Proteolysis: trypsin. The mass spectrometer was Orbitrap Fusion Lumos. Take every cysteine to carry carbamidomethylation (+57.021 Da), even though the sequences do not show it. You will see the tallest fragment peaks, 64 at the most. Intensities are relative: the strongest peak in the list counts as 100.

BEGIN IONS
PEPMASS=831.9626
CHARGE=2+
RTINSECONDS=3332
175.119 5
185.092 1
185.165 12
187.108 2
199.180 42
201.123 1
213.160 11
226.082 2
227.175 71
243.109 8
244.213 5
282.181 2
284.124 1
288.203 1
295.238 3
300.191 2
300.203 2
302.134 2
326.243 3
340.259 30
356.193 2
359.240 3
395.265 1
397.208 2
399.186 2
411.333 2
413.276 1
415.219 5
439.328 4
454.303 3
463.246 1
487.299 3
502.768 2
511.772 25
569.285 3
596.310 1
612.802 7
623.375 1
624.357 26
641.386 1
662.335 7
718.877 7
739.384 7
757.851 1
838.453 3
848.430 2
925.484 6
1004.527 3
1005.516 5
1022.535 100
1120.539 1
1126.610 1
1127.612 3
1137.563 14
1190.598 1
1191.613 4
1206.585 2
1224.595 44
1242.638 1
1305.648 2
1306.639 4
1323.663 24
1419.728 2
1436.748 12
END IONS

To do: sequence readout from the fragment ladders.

Neutral mass 1661.911 Da (precursor m/z 831.9626, 2+).

With water plus a proton (19.018) as the starting point, the y ladder from the C-terminus reads:
y1 175.119: +156.101 = R
y2 288.203: +113.084 = L/I
y3 359.240: +71.037 = A
y4 487.299: +128.059 = Q
y5 624.357: +137.058 = H
y6 739.384: +115.027 = D
y7 838.453: +99.069 = V
y8 925.484: +87.031 = S
y9 1022.535: +97.051 = P
y10 1137.563: +115.028 = D
y11 1224.595: +87.032 = S
y12 1323.663: +99.068 = V
y13 1436.748: +113.085 = L/I
What remains between the final y ion and the whole peptide (MH+)? 226.17 = a mass that would fit L/I + L/I

b fragments, read from the N-terminus, starting with one proton (1.007):
b2 227.175: +226.168 = a mass that would fit L/I + L/I
b3 340.259: +113.084 = L/I
b4 439.328: +99.069 = V
b6 641.386: +202.058 = a mass that would fit A + M, or D + S

From these steps alone: <226.168>LVSDPSVDHQALR. L stands for leucine or isoleucine, which have the same mass.

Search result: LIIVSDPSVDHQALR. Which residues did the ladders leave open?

226.168 = LI (calculated 226.168)
Calculated mass 1661.910 Da; observed 1661.911 Da.

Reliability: high, 99%
Identified fragments:
| m/z | ion |
|---|---|
| 175.12 | y1 |
| 288.20 | y2 |
| 359.24 | y3 |
| 487.30 | y4 |
| 624.36 | y5 |
| 739.38 | y6 |
| 838.45 | y7 |
| 925.48 | y8 |
| 463.25 | y8++ |
| 1022.54 | y9 |
| 511.77 | y9++ |
| 1137.56 | y10 |
| 569.29 | y10++ |
| 1224.60 | y11 |
| 612.80 | y11++ |
| 1323.66 | y12 |
| 662.34 | y12++ |
| 1436.75 | y13 |
| 718.88 | y13++ |
| 227.18 | b2 |
| 340.26 | b3 |
| 439.33 | b4 |
| 641.39 | b6 |
| 1004.53 | y9-H2O |
| 1005.52 | y9-NH3 |
| 502.77 | y9-H2O++ |
| 1120.54 | y10-NH3 |
| 1206.59 | y11-H2O |
| 1305.65 | y12-H2O |
| 1306.64 | y12-NH3 |
| 1419.73 | y13-NH3 |
| 623.38 | b6-H2O |
| 199.18 | a2 |
| 411.33 | a4 |
| 185.09 | internal PS |
| 185.17 | internal IV-CO |
| 187.11 | internal VS |
| 213.16 | internal IV |
| 282.18 | internal IVS-H2O |
| 284.12 | internal VSD-H2O |
| 300.19 | internal IVS |
| 302.13 | internal VSD |
| 326.24 | internal IIV |
| 399.19 | internal VSDP |
| 413.28 | internal IIVS |
| 415.22 | internal IVSD |